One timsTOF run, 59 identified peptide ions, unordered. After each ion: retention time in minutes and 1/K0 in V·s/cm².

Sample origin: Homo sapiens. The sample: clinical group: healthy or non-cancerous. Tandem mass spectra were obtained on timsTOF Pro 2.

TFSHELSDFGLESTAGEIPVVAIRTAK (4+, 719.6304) RT 31.6 min; 1/K0 = 0.904
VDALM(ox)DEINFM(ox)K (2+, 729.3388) RT 22.5 min; 1/K0 = 0.938
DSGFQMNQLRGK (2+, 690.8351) RT 12.9 min; 1/K0 = 0.954
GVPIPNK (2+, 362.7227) RT 7.9 min; 1/K0 = 0.690
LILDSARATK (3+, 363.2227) RT 9.4 min; 1/K0 = 0.711
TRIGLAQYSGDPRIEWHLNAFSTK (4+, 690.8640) RT 27.4 min; 1/K0 = 0.902
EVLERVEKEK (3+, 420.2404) RT 6.0 min; 1/K0 = 0.697
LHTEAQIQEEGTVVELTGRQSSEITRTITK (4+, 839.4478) RT 24.0 min; 1/K0 = 0.980
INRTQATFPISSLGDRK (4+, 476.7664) RT 15.1 min; 1/K0 = 0.783
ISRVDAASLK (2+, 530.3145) RT 7.8 min; 1/K0 = 0.850
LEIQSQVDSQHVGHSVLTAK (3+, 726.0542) RT 15.4 min; 1/K0 = 0.946
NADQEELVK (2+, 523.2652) RT 7.3 min; 1/K0 = 0.844
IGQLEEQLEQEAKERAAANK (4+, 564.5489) RT 19.6 min; 1/K0 = 0.806
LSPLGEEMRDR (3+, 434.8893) RT 12.0 min; 1/K0 = 0.748
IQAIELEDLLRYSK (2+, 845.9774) RT 32.0 min; 1/K0 = 1.103
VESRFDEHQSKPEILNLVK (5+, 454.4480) RT 18.7 min; 1/K0 = 0.780
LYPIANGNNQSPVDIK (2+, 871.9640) RT 20.8 min; 1/K0 = 1.047
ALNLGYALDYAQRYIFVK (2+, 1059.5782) RT 38.4 min; 1/K0 = 1.279
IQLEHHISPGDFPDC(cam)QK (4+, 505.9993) RT 15.4 min; 1/K0 = 0.804
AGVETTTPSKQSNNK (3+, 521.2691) RT 3.7 min; 1/K0 = 0.740
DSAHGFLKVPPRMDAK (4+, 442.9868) RT 12.6 min; 1/K0 = 0.787
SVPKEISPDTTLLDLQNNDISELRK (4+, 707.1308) RT 28.1 min; 1/K0 = 0.850
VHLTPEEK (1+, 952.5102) RT 5.2 min; 1/K0 = 1.290
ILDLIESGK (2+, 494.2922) RT 21.5 min; 1/K0 = 0.797
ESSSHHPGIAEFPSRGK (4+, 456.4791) RT 6.7 min; 1/K0 = 0.769
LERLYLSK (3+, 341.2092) RT 11.0 min; 1/K0 = 0.695
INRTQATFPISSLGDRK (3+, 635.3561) RT 15.2 min; 1/K0 = 0.914
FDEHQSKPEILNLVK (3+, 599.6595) RT 20.4 min; 1/K0 = 0.849
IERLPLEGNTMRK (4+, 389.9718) RT 11.1 min; 1/K0 = 0.737
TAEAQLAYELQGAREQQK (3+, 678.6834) RT 18.6 min; 1/K0 = 0.903
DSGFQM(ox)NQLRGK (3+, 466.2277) RT 7.3 min; 1/K0 = 0.711
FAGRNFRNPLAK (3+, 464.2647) RT 11.9 min; 1/K0 = 0.735
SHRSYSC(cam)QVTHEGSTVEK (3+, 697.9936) RT 4.9 min; 1/K0 = 0.833
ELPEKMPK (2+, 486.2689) RT 7.3 min; 1/K0 = 0.770
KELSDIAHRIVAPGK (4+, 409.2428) RT 13.4 min; 1/K0 = 0.748
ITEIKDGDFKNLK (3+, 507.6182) RT 11.9 min; 1/K0 = 0.791
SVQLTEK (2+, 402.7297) RT 5.6 min; 1/K0 = 0.719
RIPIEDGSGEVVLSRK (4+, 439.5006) RT 14.3 min; 1/K0 = 0.768
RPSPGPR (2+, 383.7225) RT 5.8 min; 1/K0 = 0.741
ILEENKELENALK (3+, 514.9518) RT 18.4 min; 1/K0 = 0.779
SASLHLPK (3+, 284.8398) RT 8.7 min; 1/K0 = 0.670
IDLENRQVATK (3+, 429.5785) RT 8.7 min; 1/K0 = 0.721
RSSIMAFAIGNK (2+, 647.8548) RT 19.3 min; 1/K0 = 0.918
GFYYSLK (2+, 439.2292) RT 18.0 min; 1/K0 = 0.779
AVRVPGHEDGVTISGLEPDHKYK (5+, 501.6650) RT 14.1 min; 1/K0 = 0.794
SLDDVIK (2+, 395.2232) RT 14.1 min; 1/K0 = 0.726
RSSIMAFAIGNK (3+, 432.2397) RT 19.3 min; 1/K0 = 0.733
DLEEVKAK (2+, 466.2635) RT 5.3 min; 1/K0 = 0.784
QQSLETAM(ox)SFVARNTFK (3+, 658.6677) RT 22.2 min; 1/K0 = 0.901
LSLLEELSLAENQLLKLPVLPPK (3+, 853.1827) RT 41.9 min; 1/K0 = 0.954
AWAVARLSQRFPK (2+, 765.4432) RT 17.7 min; 1/K0 = 1.054
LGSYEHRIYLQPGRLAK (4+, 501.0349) RT 13.2 min; 1/K0 = 0.805
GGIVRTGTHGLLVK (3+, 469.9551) RT 10.3 min; 1/K0 = 0.778
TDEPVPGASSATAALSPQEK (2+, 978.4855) RT 17.9 min; 1/K0 = 1.139
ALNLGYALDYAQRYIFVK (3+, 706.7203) RT 38.4 min; 1/K0 = 0.909
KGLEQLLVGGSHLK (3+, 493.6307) RT 19.0 min; 1/K0 = 0.791
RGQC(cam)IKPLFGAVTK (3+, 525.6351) RT 13.1 min; 1/K0 = 0.817
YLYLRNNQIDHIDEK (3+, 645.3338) RT 15.3 min; 1/K0 = 0.847
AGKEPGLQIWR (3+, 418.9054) RT 16.5 min; 1/K0 = 0.727